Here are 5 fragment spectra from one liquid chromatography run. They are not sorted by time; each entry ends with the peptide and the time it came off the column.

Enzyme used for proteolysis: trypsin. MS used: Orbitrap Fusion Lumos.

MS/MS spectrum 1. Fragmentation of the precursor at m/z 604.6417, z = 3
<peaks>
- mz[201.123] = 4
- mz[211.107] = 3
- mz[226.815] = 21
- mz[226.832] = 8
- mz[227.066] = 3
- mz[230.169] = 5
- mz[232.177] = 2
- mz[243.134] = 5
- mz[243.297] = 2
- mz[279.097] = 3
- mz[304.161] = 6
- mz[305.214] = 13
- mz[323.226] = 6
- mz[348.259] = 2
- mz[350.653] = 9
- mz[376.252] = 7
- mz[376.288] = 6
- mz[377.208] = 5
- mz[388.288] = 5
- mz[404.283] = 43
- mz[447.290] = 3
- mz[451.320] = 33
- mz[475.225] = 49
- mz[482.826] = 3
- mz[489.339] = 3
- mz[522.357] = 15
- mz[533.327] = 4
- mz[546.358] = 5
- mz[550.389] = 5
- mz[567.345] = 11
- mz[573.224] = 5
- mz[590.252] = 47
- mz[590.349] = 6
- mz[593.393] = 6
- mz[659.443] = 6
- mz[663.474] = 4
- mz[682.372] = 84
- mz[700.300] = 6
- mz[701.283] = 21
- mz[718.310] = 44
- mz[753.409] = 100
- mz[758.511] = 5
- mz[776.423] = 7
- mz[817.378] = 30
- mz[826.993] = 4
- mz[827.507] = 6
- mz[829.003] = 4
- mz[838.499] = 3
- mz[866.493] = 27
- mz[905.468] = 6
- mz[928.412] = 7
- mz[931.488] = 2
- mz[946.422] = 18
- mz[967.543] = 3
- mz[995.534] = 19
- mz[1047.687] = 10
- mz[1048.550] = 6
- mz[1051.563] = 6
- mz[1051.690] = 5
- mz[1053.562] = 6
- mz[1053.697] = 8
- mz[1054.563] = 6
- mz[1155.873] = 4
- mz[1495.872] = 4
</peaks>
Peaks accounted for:
| m/z | ion |
|---|---|
| 753.409 | b4+ |
| 682.372 | b3+ |
| 475.225 | y4+ |
| 590.252 | y5+ |
| 718.310 | y6+ |
| 404.283 | b1+ |
| 817.378 | y7+ |
| 866.493 | b5+ |
| 701.283 | y6-NH3+ |
| 995.534 | b6+ |
| 946.422 | y8+ |
| 305.214 | intact tag |
| 567.345 | b2+ |
| 350.653 | y6-H2O++ |
| 928.412 | y8-H2O+ |
| 304.161 | y2+ |
| 376.288 | a1+ |
| 700.300 | y6-H2O+ |
| 243.134 | int. LE |
| 573.224 | y5-NH3+ |
| 838.499 | a5+ |
| 967.543 | a6+ |
| 279.097 | int. YD |
Best match: (+304.21)-VYDALEVQN(+0.98)GNER (0.99)
Retention time: 60.9 min

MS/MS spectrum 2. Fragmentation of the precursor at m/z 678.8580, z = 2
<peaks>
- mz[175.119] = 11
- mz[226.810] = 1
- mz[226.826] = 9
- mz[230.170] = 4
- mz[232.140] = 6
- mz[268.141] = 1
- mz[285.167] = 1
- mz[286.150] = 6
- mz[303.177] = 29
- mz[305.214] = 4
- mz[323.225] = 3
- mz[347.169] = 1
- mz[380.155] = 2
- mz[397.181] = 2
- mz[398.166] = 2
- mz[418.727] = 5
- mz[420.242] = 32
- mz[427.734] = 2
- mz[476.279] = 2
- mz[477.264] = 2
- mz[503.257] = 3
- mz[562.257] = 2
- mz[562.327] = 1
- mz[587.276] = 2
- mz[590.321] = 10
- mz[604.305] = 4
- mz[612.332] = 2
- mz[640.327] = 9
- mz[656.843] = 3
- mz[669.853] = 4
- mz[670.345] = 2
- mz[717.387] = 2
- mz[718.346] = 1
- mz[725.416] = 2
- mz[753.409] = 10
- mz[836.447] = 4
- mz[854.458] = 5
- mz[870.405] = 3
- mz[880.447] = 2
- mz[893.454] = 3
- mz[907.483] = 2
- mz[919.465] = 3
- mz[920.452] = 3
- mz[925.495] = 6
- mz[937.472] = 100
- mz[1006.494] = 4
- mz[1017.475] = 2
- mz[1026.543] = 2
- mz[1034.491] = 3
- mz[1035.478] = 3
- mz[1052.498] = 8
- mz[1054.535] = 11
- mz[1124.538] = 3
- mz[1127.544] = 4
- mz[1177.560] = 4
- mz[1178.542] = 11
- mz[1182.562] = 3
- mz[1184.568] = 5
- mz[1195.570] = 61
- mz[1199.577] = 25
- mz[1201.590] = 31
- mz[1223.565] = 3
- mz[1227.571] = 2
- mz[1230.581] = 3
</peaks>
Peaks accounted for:
| m/z | ion |
|---|---|
| 937.472 | y8+ |
| 420.242 | b1+ |
| 303.177 | y2+ |
| 1054.535 | b7+ |
| 175.119 | y1+ |
| 753.409 | b4+ |
| 640.327 | b3+ |
| 925.495 | b6+ |
| 286.150 | y2-NH3+ |
| 854.458 | b5+ |
| 836.447 | b5-H2O+ |
| 669.853 | p-H2O++ |
| 604.305 | y5+ |
| 305.214 | intact tag |
| 503.257 | y4+ |
| 919.465 | y8-H2O+ |
| 920.452 | y8-NH3+ |
| 880.447 | y7+ |
| 717.387 | y6+ |
| 1026.543 | a7+ |
| 612.332 | a3+ |
| 907.483 | b6-H2O+ |
| 587.276 | y5-NH3+ |
| 477.264 | b2+ |
| 670.345 | p-NH3++ |
| 725.416 | a4+ |
| 285.167 | y2-H2O+ |
Best match: (+304.21)-N(+0.98)GYLTAEQR (0.99)
Retention time: 43.3 min

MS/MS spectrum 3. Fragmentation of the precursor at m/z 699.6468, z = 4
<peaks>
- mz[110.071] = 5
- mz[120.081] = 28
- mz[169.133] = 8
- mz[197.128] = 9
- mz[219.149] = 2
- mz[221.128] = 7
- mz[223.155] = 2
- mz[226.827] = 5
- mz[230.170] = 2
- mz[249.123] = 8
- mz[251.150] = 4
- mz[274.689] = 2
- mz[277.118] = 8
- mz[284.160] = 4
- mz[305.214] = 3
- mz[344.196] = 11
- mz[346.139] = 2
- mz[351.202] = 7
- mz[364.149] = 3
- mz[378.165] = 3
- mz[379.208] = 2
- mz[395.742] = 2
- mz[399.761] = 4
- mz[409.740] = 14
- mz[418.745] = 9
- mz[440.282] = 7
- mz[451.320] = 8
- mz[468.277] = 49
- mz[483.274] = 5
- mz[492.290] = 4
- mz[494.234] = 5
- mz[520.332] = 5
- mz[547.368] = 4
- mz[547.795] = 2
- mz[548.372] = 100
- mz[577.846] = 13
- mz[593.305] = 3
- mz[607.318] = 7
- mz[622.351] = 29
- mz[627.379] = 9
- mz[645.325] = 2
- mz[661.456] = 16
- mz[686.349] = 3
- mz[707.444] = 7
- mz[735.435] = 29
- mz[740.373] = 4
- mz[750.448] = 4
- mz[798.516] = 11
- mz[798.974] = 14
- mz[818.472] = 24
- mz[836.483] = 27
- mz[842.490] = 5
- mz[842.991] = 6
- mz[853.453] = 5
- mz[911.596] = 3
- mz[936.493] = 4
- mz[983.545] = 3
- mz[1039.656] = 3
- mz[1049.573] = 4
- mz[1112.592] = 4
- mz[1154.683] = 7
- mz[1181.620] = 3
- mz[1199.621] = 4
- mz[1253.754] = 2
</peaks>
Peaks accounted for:
| m/z | ion |
|---|---|
| 548.372 | y2+ |
| 468.277 | b1+ |
| 622.351 | b3+ |
| 735.435 | b4+ |
| 120.081 | immonium F |
| 836.483 | b5+ |
| 818.472 | b5-H2O+ |
| 661.456 | y3+ |
| 798.974 | y12++ |
| 577.846 | y8++ |
| 798.516 | y4+ |
| 344.196 | int. PVF |
| 627.379 | y9++ |
| 197.128 | int. PV |
| 169.133 | int. PV-CO |
| 451.320 | y1+ |
| 277.118 | int. FE |
| 249.123 | int. TF |
| 1154.683 | y8+ |
| 221.128 | int. TF-CO |
| 440.282 | a1+ |
| 707.444 | a4+ |
| 842.991 | y13++ isotope |
| 520.332 | y7++ |
| 110.071 | immonium H |
| 842.490 | y13++ |
| 251.150 | int. IH |
| 750.448 | y11++ |
| 399.761 | y4++ |
| 1112.592 | b7+ |
| 1199.621 | b8+ |
| 284.160 | int. SPV |
| 305.214 | intact tag |
| 983.545 | b6+ |
| 1039.656 | y7+ |
| 911.596 | y5+ |
| 378.165 | int. TFE |
| 364.149 | int. FES |
| 1181.620 | b8-H2O+ |
| 379.208 | int. GAIH |
| 1253.754 | y9+ |
| 223.155 | int. IH-CO |
| 346.139 | int. FES-H2O |
| 274.689 | y2++ |
| 645.325 | int. PGLTFE |
Best match: (+304.21)-YPGLTFESPVFVN(+0.98)GAIHLPK(+304.21) (0.99)
Retention time: 87.7 min

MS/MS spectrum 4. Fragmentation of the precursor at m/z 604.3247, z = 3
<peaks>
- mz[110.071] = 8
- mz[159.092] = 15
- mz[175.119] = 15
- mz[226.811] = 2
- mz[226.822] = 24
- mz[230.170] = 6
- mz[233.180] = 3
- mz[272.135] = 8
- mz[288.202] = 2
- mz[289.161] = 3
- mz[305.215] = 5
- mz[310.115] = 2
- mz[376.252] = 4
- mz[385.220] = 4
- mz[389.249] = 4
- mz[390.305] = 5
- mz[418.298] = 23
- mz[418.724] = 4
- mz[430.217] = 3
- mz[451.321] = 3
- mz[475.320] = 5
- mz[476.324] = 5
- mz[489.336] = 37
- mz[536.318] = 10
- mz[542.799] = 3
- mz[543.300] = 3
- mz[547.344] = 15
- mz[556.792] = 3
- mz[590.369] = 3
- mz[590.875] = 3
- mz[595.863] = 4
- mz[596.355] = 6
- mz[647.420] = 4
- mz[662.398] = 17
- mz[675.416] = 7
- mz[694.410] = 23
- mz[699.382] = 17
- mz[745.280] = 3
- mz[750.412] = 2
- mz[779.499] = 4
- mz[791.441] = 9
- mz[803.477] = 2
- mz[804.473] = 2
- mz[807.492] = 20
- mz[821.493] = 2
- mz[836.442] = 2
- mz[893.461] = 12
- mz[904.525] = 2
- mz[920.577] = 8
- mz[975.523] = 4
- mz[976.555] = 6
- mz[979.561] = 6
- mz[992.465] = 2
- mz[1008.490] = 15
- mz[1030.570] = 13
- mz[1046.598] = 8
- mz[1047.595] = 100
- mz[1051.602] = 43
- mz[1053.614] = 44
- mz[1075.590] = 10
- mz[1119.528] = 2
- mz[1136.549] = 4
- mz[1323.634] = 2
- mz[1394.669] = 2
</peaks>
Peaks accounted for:
| m/z | ion |
|---|---|
| 489.336 | b2+ |
| 418.298 | b1+ |
| 699.382 | y5+ |
| 159.092 | immonium W |
| 175.119 | y1+ |
| 1008.490 | y8+ |
| 893.461 | y7+ |
| 536.318 | y4+ |
| 110.071 | immonium H |
| 675.416 | b3+ |
| 305.215 | intact tag |
| 390.305 | a1+ |
| 418.724 | y6++ |
| 1136.549 | y9+ |
| 647.420 | a3+ |
| 975.523 | b6+ |
| 389.249 | y3+ |
| 556.792 | b7++ |
| 836.442 | y6+ |
| 310.115 | int. N(+0.98)GH |
| 803.477 | b4+ |
| 1119.528 | y9-NH3+ |
| 288.202 | y2+ |
Best match: (+304.21)-LAWQN(+0.98)GHYFTLR (0.99)
Retention time: 77.8 min

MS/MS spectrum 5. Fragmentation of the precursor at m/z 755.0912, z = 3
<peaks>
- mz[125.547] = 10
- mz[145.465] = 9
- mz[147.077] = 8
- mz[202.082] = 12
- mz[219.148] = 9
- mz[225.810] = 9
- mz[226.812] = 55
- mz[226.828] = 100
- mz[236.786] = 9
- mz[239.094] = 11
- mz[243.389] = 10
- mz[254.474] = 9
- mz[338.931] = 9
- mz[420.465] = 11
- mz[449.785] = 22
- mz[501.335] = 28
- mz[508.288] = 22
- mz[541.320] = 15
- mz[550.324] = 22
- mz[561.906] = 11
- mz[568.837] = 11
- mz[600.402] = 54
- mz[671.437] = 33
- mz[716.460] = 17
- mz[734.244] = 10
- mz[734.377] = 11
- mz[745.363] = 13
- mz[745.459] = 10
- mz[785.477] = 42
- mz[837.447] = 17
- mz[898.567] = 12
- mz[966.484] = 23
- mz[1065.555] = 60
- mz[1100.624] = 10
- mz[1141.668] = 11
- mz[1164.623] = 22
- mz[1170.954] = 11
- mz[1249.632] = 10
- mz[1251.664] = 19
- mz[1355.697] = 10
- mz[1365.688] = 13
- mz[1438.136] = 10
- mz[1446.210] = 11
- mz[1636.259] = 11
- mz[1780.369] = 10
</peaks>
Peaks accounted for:
| m/z | ion |
|---|---|
| 1065.555 | y9+ |
| 600.402 | b3+ |
| 785.477 | b5+ |
| 671.437 | b4+ |
| 501.335 | b2+ |
| 966.484 | y8+ |
| 508.288 | y4+ |
| 1164.623 | y10+ |
| 1251.664 | y11+ |
| 837.447 | y7+ |
| 1365.688 | y12+ |
| 898.567 | b6+ |
| 202.082 | int. NS |
Best match: (+304.21)-PVVANLNSVVEESLGLYR (0.99)
Retention time: 91.9 min